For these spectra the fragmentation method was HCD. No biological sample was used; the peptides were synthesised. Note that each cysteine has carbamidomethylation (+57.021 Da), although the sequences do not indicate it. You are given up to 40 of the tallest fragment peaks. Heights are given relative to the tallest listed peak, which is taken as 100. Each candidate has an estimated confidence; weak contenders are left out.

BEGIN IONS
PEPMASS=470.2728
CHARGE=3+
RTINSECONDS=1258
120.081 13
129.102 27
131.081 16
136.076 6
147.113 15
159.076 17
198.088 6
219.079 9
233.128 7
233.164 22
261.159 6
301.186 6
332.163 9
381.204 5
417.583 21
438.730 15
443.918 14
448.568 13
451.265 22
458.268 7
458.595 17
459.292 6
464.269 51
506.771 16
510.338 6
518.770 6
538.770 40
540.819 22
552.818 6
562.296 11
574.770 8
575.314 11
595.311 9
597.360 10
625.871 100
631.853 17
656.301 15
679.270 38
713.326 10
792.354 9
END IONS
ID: GTGLYKAAHHIIK
P(correct): 0.99
Formula: C65H105N19O16
Calculated mass: 1407.7987 Da
Share of listed intensity explained: 54%
Cleavages seen: 9 of 12
Order not shown by the fragments: K6-H9
Peaks accounted for: y11 2+ (625.871); precursor-H2O 3+ (464.269); y1-H2O (129.102); y9 2+ (540.819); y12 3+ (451.265); y11 3+ (417.583); b12 2+ (631.853); b2 (159.076); a2 (131.081); y1 (147.113); b11 2+ (575.314); y10 2+ (597.360); y4 (510.338); y8 2+ (459.292); b3-H2O (198.088); b10 2+ (518.770); imm Y (136.076)